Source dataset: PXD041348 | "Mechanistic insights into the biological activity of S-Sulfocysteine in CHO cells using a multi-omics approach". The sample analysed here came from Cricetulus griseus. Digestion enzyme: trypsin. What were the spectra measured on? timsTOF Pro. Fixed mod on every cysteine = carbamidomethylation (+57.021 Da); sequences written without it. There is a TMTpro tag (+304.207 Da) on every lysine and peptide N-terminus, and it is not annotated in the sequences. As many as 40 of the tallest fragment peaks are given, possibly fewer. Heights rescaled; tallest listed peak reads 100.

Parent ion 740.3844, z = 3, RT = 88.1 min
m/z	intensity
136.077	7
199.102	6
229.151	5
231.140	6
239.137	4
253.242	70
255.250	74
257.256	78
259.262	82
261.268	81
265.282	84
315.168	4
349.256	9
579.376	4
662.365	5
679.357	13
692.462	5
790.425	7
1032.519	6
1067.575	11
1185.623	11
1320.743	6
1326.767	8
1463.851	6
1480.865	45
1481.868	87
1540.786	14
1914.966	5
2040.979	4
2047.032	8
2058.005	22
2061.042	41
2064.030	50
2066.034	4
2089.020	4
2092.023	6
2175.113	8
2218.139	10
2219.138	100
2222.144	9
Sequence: SASEPEETPPRPWLYR
Chance of being right: 60%
Interpreted peaks: 1540.786 y12; 679.357 b4; 1067.575 y8-NH3; 2219.138 precursor; 136.077 immonium Y